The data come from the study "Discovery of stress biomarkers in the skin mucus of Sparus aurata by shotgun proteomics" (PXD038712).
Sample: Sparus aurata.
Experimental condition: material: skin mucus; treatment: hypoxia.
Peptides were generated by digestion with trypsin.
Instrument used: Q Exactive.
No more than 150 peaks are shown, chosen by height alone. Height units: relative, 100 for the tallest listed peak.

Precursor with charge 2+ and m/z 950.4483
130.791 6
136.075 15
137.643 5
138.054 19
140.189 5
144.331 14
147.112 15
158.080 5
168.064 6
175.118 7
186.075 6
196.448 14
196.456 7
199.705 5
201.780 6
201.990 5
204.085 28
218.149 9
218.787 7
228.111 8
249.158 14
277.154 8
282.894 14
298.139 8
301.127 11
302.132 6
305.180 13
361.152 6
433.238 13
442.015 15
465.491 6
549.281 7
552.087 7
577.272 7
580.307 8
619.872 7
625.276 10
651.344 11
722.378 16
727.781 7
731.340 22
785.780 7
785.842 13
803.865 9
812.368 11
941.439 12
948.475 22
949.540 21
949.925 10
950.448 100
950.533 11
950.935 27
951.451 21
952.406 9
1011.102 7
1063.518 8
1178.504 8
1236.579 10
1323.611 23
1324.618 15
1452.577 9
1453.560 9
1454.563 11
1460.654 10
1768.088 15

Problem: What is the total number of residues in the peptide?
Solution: 17 residues.

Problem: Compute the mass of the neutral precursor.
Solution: Mass (neutral) 1898.882 Da, computed as (m/z − 1.00728) × 2.

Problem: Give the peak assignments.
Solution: 136.075 [imm Y]; 147.112 [y1]; 218.149 [y2]; 249.158 [a2]; 277.154 [b2]; 298.139 [PEA internal]; 301.127 [YH internal]; 305.180 [y3]; 433.238 [y4]; 549.281 [a4]; 577.272 [b4]; 580.307 [y5]; 625.276 [b11²⁺]; 651.344 [y6]; 722.378 [y7]; 812.368 [y15²⁺]; 941.439 [p-H2O²⁺]; 948.475 [y9]; 950.448 [p²⁺]; 952.406 [b8]; 1178.504 [b10]; 1236.579 [y12]; 1323.611 [y13]; 1324.618 [y13 iso1]

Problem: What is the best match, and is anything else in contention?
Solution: YLYHSSSNPEAAFQSAK (confidence 99%)

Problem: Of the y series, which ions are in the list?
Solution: y1, y2, y3, y4, y5, y6, y7, y9, y12, y13 and y15.

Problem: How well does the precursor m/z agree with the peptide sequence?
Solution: The theoretical m/z is 950.4472, which gives an error of +1.1 ppm.